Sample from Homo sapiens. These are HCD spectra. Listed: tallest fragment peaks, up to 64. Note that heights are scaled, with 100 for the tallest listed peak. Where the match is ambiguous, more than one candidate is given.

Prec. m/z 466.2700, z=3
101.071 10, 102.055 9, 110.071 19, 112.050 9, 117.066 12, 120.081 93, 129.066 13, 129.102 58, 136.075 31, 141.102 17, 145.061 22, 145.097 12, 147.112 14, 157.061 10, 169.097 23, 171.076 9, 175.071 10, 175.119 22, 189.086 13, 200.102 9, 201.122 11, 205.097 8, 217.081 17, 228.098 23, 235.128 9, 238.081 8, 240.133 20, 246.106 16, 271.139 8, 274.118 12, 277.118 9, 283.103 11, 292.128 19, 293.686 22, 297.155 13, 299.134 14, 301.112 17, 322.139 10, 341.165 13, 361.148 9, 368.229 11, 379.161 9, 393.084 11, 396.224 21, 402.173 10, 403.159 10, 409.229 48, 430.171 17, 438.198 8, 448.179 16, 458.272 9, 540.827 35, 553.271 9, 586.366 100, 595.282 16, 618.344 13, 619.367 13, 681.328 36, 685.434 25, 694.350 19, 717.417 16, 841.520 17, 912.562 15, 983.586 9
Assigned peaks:
147.112 → y1 +K
586.366 → y5
293.686 → y5(2+)
685.434 → y6 +V
841.520 → y8 +GV
912.562 → y9 +A
983.586 → y10 +A
540.827 → y11(2+) +P
145.061 → b2 +SG
246.106 → b3 +T
129.102 → y1-18
228.098 → b3-18
299.134 → b4-18
595.282 → b8-18
694.350 → b9-18
117.066 → a2
200.102 → int. AAG
240.133 → int. APA
297.155 → int. PAAG
396.224 → int. PAAGV
Ranking:
1. SGTAPAAGVVPSRVK (prob. 0.99)
Modifications: none | Precursor error: +3.4 ppm | Intensity explained: 41% | From protein: Microtubule-associated protein 4 (MAP4, P27816) | Protein's organism: Homo sapiens | Order taken from the database: S1-G2, G8-V9, P11-V14